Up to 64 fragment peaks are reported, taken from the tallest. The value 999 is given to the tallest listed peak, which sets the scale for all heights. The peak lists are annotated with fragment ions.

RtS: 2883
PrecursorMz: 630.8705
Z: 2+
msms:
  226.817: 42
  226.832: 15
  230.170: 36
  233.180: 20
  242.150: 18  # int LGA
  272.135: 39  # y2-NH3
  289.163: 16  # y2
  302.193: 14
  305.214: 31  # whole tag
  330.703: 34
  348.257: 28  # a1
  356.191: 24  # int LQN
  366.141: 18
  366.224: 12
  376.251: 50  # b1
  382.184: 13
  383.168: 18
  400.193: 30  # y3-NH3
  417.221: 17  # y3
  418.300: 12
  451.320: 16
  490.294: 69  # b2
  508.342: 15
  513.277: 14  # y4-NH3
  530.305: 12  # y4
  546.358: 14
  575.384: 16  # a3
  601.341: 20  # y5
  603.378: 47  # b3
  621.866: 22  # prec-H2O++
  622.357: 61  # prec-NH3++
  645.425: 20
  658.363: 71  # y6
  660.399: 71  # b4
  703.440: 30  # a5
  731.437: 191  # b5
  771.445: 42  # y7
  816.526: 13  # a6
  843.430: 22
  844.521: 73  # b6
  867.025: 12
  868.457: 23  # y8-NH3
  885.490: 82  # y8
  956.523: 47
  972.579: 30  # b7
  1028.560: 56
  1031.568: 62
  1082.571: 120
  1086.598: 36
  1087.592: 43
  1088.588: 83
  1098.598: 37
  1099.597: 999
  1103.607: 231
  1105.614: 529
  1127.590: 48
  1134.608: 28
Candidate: (tmtpro)-ANLGALQNR
Confidence: confident, 99%
PTMs: a TMTpro tag on the N-terminus; Chemical formula: C47[13C]7H94N16[15N]2O16; Precursor mass error: -0.5 ppm; Intensity explained: 30%; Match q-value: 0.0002; Stretches of unproven order: N8-R9

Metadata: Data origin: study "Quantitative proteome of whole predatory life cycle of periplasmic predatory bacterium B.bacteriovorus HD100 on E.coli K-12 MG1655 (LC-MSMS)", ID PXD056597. Species sampled: Bdellovibrio bacteriovorus HD100. Sample details: strain: HD100 and K-12 MG1655; material: cell pellet; genotype: wild type; medium: Ca/HEPES buffer. Protease used: trypsin. Spectrometer: Orbitrap Fusion Lumos.